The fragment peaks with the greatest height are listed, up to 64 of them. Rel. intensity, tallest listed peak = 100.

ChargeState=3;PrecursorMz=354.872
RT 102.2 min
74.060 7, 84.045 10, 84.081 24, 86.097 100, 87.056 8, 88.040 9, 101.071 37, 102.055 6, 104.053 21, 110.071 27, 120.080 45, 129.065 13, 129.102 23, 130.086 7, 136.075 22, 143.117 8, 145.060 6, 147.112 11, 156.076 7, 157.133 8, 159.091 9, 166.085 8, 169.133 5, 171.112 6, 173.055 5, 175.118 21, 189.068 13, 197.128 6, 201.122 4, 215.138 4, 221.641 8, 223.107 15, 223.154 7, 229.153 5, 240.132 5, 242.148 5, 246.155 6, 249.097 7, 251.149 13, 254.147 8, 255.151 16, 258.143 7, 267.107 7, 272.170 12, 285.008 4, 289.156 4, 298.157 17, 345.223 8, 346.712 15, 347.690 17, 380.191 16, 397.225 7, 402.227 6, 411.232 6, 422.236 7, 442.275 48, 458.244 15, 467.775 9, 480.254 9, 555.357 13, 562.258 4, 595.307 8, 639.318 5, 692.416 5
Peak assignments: 175.118 [y1], 246.155 [y2], 345.223 [y3], 442.275 [y4], 221.641 [y4^2+], 555.357 [y5], 692.416 [y6], 346.712 [y6^2+], 411.232 [y7^2+], 467.775 [y8^2+], 129.065 [b2], 242.148 [b3], 402.227 [y7-18^2+], 101.071 [a2], 380.191 [int(LEH)], 84.045 [immonium E-18], 86.097 [immonium L/I], 102.055 [immonium E], 110.071 [immonium H]
Candidate: GALEHLPVAR
Estimated confidence: very high
Modified residues: none; Share of listed intensity explained: 43%; Order taken from the database: G1-A2

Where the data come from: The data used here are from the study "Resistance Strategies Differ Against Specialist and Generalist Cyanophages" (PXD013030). Enzyme: trypsin. Fragmentation by HCD; spectra measured on Q Exactive.